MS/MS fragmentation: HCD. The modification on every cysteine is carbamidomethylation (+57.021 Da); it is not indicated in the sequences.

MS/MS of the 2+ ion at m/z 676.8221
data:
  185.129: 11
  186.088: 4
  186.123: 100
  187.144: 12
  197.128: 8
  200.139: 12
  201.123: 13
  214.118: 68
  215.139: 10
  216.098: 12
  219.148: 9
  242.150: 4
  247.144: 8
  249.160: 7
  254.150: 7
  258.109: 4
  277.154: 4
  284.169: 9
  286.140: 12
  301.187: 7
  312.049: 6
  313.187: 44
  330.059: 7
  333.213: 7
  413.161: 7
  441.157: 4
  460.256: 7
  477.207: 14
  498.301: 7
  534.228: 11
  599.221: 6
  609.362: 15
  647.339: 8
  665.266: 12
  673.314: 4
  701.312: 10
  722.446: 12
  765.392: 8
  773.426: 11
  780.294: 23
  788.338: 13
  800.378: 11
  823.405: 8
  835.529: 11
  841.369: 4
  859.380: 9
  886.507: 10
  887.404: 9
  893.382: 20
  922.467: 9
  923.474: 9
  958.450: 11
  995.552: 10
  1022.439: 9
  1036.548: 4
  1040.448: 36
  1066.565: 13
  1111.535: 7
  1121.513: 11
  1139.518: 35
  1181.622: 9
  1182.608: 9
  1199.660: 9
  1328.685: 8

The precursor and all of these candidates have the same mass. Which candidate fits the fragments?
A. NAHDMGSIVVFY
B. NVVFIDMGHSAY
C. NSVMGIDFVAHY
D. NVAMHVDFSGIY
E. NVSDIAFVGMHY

Best fit: B
Ion types: b and y; matched: 1 for A, 10 for B, 0 for C, 4 for D and 2 for E.

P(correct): 0.99
Fragment annotation: 186.12: a2, 214.12: b2, 219.15: internal VF-CO, 247.14: internal VF, 313.19: b3, 413.16: internal MGHS, 441.16: internal DMGH, 460.26: b4, 477.21: y4, 534.23: y5, 665.27: y6, 780.29: y7, 893.38: y8, 1022.44: y9-H2O, 1040.45: y9, 1121.51: y10-H2O, 1139.52: y10